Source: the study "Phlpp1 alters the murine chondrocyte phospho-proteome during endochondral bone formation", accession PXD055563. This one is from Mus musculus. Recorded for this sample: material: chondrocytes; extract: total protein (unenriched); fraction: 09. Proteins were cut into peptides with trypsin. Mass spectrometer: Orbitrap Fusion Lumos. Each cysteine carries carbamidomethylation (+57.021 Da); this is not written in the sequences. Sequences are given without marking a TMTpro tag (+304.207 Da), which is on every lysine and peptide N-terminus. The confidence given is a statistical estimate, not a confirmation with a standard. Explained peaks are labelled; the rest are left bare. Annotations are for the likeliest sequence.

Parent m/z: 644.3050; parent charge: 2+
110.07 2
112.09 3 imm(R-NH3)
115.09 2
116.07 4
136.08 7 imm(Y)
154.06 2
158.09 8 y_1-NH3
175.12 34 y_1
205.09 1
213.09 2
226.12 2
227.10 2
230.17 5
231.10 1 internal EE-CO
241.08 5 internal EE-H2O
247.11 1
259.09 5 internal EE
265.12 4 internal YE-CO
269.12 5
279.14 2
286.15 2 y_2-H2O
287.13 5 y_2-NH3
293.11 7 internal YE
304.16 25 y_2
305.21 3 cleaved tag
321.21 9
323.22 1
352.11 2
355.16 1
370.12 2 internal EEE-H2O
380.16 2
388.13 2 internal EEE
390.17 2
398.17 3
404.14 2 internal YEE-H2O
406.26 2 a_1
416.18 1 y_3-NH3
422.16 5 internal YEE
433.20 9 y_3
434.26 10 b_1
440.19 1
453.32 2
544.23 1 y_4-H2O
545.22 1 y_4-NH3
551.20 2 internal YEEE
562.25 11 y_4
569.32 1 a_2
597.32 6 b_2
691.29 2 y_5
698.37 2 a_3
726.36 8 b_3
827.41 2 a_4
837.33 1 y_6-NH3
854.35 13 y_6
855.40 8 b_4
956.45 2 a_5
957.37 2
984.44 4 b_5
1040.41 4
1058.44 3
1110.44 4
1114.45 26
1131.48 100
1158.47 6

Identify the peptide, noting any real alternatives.
1. EYEEEER, probability 99%